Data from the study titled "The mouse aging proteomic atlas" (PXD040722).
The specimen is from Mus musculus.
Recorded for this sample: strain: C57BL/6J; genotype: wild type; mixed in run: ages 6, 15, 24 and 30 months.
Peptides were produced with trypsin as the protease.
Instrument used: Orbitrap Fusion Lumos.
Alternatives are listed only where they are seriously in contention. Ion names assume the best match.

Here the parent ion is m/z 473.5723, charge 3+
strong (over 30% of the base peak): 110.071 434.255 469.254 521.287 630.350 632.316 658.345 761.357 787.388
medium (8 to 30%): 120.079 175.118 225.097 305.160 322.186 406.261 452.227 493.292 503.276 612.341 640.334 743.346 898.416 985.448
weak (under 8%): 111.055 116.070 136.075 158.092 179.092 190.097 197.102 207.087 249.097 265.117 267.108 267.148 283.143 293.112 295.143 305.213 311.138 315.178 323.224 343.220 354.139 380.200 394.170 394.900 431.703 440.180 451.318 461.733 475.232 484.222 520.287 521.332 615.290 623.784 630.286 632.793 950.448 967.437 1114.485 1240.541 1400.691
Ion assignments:
175.118,y1+
322.186,y2+
469.254,y3+
632.316,y4+
761.357,y5+
898.416,y6+
985.448,y7+
434.255,b1+
521.287,b2+
658.345,b3+
787.388,b4+
950.448,b5+
158.092,y1-NH3+
305.160,y2-NH3+
452.227,y3-NH3+
615.290,y4-NH3+
743.346,y5-H2O+
967.437,y7-H2O+
484.222,y7-H2O++
503.276,b2-H2O+
640.334,b3-H2O+
406.261,a1+
493.292,a2+
630.350,a3+
197.102,int SH-CO
207.087,int SH-H2O
225.097,int SH
249.097,int HE-H2O
265.117,int EY-CO
267.108,int HE
267.148,int FF-CO
283.143,int YF-CO
293.112,int EY
295.143,int FF
311.138,int YF
354.139,int SHE
440.180,int EYF
110.071,immonium H
120.079,immonium F
136.075,immonium Y
305.213,intact tag
Call: [TMTpro]-ESHEYFFR
Confidence in the match: very strong
Intensity explained: 91% | Backbone bonds with an ion: 7 of 7 | From protein: Titin (Ttn, A2ASS6) | Protein positions: 28228-28235 | Taxon: Mus musculus | Precursor neutral mass: 1417.695 Da